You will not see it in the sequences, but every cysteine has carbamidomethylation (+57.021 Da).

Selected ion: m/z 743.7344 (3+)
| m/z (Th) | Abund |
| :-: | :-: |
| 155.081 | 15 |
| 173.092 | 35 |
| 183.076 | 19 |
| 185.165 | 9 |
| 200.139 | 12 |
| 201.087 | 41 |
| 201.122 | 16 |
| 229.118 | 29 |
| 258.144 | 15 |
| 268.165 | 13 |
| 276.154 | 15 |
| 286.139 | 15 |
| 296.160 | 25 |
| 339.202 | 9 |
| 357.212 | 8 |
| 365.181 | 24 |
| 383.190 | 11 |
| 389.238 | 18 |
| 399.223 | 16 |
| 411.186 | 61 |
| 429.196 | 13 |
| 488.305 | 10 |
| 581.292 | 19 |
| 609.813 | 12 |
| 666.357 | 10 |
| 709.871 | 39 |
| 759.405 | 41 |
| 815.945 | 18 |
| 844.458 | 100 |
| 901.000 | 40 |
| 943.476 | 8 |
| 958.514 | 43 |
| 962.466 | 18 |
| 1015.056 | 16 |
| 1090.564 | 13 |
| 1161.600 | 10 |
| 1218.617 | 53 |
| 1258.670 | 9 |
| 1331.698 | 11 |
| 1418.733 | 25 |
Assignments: 276.154 [y2 +EK]; 389.238 [y3 +L]; 488.305 [y4 +V]; 962.466 [y8]; 1090.564 [y9 +K]; 1161.600 [y10 +A]; 1218.617 [y11 +G]; 609.813 [y11++]; 1331.698 [y12 +I]; 666.357 [y12++]; 1418.733 [y13 +S]; 709.871 [y13++]; 759.405 [y14++ +V]; 815.945 [y15++ +L]; 844.458 [y16++ +G]; 901.000 [y17++ +L]; 958.514 [y18++ +D]; 1015.056 [y19++ +L]; 201.087 [b2 +EA]; 429.196 [b4 +LD]; 258.144 [y2-H2O]; 183.076 [b2-H2O]; 296.160 [b3-H2O]; 411.186 [b4-H2O]; 173.092 [a2]; 200.139 [AK internal]; 201.122 [SI internal]; 229.118 [LD internal]; 286.139 [DLG internal]; 357.212 [GLVS internal]; 399.223 [LDLG internal]
Suggested sequence: EALDLGLVSIGAKDETEVLEK (confidence 0.99)
Mods: none
Elemental formula: C97H165N23O36
Organism: Bacillus atrophaeus
Observed mass: 2228.181 Da

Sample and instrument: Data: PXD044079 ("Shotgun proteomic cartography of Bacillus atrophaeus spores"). Material from Bacillus atrophaeus ATCC 9372 was analysed. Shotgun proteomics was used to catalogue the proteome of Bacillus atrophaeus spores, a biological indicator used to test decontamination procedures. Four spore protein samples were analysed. Sample conditions: strain: ATCC 9372; material: spores; extract: SDS-PAGE single band, trypsin digest. Enzymatic digestion was performed using trypsin. The instrument used was Q Exactive HF.